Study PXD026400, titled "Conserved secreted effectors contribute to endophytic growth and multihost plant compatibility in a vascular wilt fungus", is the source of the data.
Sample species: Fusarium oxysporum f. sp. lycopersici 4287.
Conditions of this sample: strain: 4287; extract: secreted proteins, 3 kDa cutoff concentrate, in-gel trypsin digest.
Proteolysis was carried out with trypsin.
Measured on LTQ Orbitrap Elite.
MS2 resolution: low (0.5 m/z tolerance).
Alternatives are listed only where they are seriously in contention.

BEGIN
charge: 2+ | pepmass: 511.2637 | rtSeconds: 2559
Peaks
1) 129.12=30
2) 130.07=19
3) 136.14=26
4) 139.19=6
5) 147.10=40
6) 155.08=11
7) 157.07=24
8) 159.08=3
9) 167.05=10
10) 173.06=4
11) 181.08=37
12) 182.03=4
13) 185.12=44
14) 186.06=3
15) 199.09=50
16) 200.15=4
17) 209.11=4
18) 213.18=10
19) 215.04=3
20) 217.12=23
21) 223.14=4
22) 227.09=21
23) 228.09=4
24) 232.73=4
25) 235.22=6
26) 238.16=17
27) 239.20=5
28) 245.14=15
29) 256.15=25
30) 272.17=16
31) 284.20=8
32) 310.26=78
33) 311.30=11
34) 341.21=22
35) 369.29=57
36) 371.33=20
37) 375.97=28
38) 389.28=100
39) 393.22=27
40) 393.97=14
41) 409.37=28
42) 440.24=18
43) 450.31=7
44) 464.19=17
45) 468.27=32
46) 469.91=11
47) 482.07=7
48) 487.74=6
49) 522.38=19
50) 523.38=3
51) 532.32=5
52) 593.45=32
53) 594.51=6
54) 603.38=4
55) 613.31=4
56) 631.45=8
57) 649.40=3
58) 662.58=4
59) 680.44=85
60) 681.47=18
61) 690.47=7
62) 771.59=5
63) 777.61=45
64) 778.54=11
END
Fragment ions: 147.10: y1 +K, 310.26: y2 +Y, 409.37: y3 +V, 522.38: y4 +L, 593.45: y5 +A, 680.44: y6 +S, 777.61: y7 +P, 389.28: y7++, 245.14: b2 +ED, 613.31: b6, 129.12: y1-H2O, 227.09: b2-H2O, 217.12: a2, 136.14: Y immonium, 523.38: y4 isotope, 594.51: y5 isotope, 681.47: y6 isotope, 778.54: y7 isotope
Best candidate: EDPSALVYK
Chance of being right: 99%
Formula: C46H72N10O16 | Error: +0.1 ppm | Matched intensity: 48% | Bonds covered: 7 of 8 | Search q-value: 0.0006 | Source protein: TNT domain-containing protein (FOXG_09689, A0A0J9WPH2) | Location: 211-219 | Residues whose order the peaks leave open: E1-D2